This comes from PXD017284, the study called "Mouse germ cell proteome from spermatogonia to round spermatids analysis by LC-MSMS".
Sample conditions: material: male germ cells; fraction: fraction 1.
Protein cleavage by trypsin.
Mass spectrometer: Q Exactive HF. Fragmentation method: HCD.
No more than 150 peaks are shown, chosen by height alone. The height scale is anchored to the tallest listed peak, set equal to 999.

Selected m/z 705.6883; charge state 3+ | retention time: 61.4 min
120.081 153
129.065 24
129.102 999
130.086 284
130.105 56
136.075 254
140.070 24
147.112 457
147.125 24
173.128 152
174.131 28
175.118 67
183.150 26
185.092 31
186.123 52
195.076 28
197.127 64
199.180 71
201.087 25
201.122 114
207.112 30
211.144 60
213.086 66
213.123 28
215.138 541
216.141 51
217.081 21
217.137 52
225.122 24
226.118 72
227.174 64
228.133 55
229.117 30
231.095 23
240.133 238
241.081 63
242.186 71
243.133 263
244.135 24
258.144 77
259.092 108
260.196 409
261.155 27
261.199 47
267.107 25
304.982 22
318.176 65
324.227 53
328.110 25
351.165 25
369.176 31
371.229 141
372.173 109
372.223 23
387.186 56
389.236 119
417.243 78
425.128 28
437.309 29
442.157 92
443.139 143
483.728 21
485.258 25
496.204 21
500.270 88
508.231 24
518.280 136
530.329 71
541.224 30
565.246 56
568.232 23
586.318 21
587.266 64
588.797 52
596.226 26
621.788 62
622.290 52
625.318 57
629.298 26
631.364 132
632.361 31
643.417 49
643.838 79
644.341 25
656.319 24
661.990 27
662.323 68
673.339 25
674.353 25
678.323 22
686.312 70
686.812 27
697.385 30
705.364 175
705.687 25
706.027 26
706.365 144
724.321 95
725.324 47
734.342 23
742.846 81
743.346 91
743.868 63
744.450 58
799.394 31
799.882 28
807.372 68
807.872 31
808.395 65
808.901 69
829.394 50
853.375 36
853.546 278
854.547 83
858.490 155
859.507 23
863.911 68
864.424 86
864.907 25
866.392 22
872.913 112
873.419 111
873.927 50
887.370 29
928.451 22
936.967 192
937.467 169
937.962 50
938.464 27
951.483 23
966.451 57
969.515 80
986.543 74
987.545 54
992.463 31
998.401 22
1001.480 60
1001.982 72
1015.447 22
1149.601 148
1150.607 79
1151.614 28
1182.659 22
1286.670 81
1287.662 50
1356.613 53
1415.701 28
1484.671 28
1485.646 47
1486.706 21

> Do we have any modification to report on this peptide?
None.

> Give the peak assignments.
129.102	y1-H2O
130.086	y1-NH3
130.105	y1-H2O M+1
136.075	imm Y
147.112	y1
199.180	int. LL-CO
201.087	int. EA
215.138	a2
216.141	a2 M+1
225.122	b2-H2O
227.174	int. LL
228.133	int. NL
231.095	int. EE-CO
240.133	int. EK-H2O
241.081	int. EE-H2O
242.186	y2-H2O
243.133	b2
244.135	b2 M+1
258.144	int. EK
259.092	int. EE
260.196	y2
261.199	y2 M+1
267.107	int. EH
369.176	int. EKE-H2O
371.229	b3
372.173	int. LEE
387.186	int. EKE
389.236	y3
483.728	b8²⁺
485.258	y8-NH3²⁺
500.270	b4
518.280	y4
629.298	b10²⁺
631.364	y5
643.838	y10²⁺
644.341	y10²⁺ M+1
686.312	b11²⁺
686.812	b11²⁺ M+1
705.687	prec³⁺
706.027	prec³⁺ M+1
734.342	b12-NH3²⁺
742.846	b12²⁺
743.346	b12²⁺ M+1
743.868	y12²⁺
744.450	y6
799.394	b13²⁺
799.882	y13-NH3²⁺
808.395	y13²⁺
808.901	y13²⁺ M+1
829.394	b7
858.490	y7
863.911	b14²⁺
864.424	y14-NH3²⁺
872.913	y14²⁺
873.419	y14²⁺ M+1
873.927	y14²⁺ M+2
928.451	b15²⁺
936.967	y15²⁺
937.467	y15²⁺ M+1
937.962	y15²⁺ M+2
938.464	y15²⁺ M+3
966.451	b8
969.515	y8-NH3
986.543	y8
987.545	y8 M+1
992.463	y16-H2O²⁺
1001.480	y16²⁺
1001.982	y16²⁺ M+1
1149.601	y9
1150.607	y9 M+1
1151.614	y9 M+2
1286.670	y10
1415.701	y11
1484.671	b12

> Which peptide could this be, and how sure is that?
- IEKEEAEHYQNLLEELK - 99%